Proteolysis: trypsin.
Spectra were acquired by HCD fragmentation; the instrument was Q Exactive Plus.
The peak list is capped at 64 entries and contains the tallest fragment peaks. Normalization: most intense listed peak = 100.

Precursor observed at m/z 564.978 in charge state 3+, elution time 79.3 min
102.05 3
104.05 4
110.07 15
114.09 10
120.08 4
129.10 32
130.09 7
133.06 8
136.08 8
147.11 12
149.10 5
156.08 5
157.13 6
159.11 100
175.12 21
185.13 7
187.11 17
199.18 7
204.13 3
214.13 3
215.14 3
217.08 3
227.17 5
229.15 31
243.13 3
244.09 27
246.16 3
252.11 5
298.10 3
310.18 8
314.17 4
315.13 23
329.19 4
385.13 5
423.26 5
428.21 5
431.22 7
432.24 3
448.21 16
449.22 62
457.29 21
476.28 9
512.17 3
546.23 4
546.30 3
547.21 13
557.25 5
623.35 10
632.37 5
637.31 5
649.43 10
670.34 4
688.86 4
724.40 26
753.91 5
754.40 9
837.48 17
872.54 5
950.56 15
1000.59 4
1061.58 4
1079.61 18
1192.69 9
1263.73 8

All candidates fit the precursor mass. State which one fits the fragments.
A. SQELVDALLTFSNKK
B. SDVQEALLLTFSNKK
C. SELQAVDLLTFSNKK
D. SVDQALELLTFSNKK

Answer: D, SVDQALELLTFSNKK. Matched b and y ions stand at 6 for A, 8 for B, 7 for C and 12 for D.

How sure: 0.99
Annotation: 102.05 E immonium; 120.08 F immonium; 129.10 y1-H2O; 130.09 y1-NH3; 147.11 y1; 159.11 a2; 187.11 b2; 314.17 internal-ALE; 315.13 internal-DQA; 428.21 internal-DQAL; 476.28 y4; 623.35 y5; 632.37 y11^2; 724.40 y6; 753.91 y13^2; 837.48 y7; 950.56 y8; 1079.61 y9; 1192.69 y10; 1263.73 y11